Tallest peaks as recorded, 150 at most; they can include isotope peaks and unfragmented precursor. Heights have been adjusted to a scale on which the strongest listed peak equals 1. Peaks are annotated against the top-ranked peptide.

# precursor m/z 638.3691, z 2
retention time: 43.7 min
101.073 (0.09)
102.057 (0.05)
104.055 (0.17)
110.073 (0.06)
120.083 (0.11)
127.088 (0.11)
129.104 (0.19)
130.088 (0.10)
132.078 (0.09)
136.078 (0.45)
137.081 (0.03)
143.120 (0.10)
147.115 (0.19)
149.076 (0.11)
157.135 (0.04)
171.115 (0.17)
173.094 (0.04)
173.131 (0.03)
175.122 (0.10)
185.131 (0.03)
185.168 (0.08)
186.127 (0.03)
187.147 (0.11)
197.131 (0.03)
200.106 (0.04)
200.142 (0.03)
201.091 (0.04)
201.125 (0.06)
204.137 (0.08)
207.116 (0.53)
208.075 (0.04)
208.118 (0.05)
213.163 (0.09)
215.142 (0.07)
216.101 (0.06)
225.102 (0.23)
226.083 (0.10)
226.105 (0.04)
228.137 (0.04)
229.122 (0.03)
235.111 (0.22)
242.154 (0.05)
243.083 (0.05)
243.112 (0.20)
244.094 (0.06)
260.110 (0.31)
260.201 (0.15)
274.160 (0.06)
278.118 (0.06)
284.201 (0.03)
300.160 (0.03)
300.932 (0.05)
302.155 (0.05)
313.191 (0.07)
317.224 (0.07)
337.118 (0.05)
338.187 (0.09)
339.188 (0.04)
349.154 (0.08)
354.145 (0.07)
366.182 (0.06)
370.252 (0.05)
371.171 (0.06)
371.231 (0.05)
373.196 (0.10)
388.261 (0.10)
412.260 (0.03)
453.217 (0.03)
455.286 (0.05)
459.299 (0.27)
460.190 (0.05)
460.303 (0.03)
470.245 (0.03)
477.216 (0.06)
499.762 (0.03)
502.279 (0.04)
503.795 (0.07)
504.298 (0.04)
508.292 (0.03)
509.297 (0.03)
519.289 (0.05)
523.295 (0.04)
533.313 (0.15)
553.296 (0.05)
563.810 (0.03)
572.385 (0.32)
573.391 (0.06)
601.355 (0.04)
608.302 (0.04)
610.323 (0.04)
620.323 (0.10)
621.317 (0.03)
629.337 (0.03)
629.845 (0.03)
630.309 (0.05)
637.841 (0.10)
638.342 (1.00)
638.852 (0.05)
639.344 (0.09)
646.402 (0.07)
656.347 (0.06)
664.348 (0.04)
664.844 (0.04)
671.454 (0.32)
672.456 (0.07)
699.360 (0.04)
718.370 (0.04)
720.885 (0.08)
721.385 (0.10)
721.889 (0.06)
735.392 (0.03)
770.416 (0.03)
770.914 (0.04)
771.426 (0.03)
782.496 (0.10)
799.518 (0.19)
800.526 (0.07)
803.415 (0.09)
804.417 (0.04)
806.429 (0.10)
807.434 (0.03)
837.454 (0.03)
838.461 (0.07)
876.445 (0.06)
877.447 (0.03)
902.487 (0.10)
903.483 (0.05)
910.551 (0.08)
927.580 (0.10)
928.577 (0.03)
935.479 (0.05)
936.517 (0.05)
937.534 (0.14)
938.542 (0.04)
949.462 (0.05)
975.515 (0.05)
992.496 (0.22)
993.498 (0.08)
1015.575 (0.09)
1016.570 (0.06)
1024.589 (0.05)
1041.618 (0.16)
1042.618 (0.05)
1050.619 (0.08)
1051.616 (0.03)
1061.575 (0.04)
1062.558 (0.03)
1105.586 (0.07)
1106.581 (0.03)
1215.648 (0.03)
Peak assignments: 147.12 y1 +K, 260.20 y2 +L, 388.26 y3 +Q, 459.30 y4 +A, 572.39 y5 +L, 671.45 y6 +V, 799.52 y7 +Q, 927.58 y8 +Q, 1041.62 y9 +N, 235.11 b2 +AY, 349.15 b3 +N, 477.22 b4 +Q, 129.10 y1-H2O, 130.09 y1-NH3, 370.25 y3-H2O, 371.23 y3-NH3, 782.50 y7-NH3, 910.55 y8-NH3, 1024.59 y9-NH3, 460.19 b4-NH3, 207.12 a2, 284.20 int VLA, 313.19 int LAQ, 371.17 int NQQ, 412.26 int QVLA, 470.25 int NQQV, 101.07 imm. Q, 136.08 imm. Y, 137.08 imm. Y isotope, 208.12 a2 isotope, 460.30 y4 isotope, 573.39 y5 isotope, 672.46 y6 isotope, 800.53 y7 isotope, 928.58 y8 isotope, 1042.62 y9 isotope
Likeliest peptide: AYNQQVLAQLK 90%
Modifications: none
Elemental formula: C57H94N16O17
Theoretical neutral mass: 1274.6983 Da
Mass error: +19.9 ppm
Intensity explained: 35%
Bonds covered: 9 of 10
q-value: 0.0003
Neutral mass: 1274.724 Da
Order not fixed by the main ion series: A1-Y2

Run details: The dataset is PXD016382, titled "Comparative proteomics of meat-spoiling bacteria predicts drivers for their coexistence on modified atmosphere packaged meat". The sample: material: bacterial cells; medium: meat simulation medium; time: exponential growth phase. Digestion: trypsin. The measurements used Q Exactive HF-X as the mass spectrometer and HCD for fragmentation.